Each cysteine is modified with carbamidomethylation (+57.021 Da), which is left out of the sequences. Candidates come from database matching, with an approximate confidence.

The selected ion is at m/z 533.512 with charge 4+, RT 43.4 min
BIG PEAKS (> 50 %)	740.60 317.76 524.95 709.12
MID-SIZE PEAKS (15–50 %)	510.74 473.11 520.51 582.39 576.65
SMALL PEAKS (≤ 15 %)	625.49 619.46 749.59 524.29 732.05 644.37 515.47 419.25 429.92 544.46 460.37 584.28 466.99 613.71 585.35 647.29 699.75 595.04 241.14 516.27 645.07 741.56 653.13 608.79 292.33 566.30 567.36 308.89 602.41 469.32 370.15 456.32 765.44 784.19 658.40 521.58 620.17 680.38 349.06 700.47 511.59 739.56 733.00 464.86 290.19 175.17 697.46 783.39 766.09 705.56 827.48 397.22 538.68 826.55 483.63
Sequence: QEENTIEVVRPSDSKEDR
How sure: 0.99
Elemental formula: C86H143N27O36 | Theoretical neutral mass: 2130.0189 Da | Matched intensity: 56% | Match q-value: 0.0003 | Protein match: Large ribosomal subunit protein uL6 (rplF, A6QJ77) | Species: Staphylococcus aureus | Neutral mass: 2130.019 Da
What each peak is: {"y1": 175.17, "y2": 290.19, "y3": 419.25, "y5 2+": 317.76, "y10 2+": 595.04, "y11 2+": 644.37, "y12 2+": 709.12, "y13 2+": 765.44, "y13 3+": 510.74, "y15 3+": 582.39, "y16 3+": 625.49, "b13 2+": 749.59, "b3-NH3": 370.15, "b5-H2O": 584.28, "b13-H2O 2+": 740.60, "y12 3+ or a4": 473.11}

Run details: Organism: Staphylococcus aureus subsp. aureus str. Newman. The sample was digested using trypsin. Which fragmentation method? CID. Expect fragment mass errors of up to 0.5 m/z.